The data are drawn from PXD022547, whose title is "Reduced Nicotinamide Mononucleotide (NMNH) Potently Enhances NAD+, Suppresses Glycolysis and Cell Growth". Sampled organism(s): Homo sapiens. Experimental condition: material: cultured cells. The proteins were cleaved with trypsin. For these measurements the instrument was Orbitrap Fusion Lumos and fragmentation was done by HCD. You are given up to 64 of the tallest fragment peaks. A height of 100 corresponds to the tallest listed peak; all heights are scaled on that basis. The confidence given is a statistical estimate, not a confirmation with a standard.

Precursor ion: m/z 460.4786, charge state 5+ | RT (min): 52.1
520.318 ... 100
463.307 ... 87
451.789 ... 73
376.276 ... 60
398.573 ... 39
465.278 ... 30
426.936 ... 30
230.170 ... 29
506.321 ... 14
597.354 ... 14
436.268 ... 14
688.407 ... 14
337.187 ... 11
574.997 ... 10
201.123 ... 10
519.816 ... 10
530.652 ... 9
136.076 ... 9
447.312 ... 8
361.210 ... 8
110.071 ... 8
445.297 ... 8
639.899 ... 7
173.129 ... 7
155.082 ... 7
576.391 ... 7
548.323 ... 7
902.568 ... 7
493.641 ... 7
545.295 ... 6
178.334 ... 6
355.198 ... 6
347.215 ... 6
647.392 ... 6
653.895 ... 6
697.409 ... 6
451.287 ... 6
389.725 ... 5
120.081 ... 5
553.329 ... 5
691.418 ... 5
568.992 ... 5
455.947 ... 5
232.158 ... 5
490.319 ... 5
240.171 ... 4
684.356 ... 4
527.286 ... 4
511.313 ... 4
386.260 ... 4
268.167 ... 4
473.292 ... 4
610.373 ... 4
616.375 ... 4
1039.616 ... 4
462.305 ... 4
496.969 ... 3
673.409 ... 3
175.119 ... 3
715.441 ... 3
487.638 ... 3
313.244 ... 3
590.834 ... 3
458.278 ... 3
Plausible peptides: {"(+229.16)-IK(+229.16)SDHPGISITDLSK(+229.16)": 0.99}
Molecular formula: C94[13C]12H179N22[15N]3O30 | Matched intensity: 71% | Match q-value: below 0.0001 | Species: Homo sapiens | Observed mass: 2297.357 Da | Stretches of unproven order: I1-D4, P6-G7, I10-T11
Annotation:
110.07	imm. H
155.08	internal PG
173.13	internal IS-28
201.12	internal IS
230.17	intact tag
232.16	y(2)^2
268.17	internal PGI
347.22	b(5)^3
355.20	internal PGIS
376.28	y(1)
398.57	b(7)^3
436.27	b(8)^3
445.30	y(2)-18
451.79	b(4)^2
463.31	y(2)
465.28	b(9)^3
511.31	b(5)-18^2
520.32	b(5)^2
575.00	b(12)^3
576.39	y(3)
597.35	b(7)^2
653.90	b(8)^2
673.41	y(4)-18
688.41	b(9)-18^2
691.42	y(4)
697.41	b(9)^2
902.57	b(4)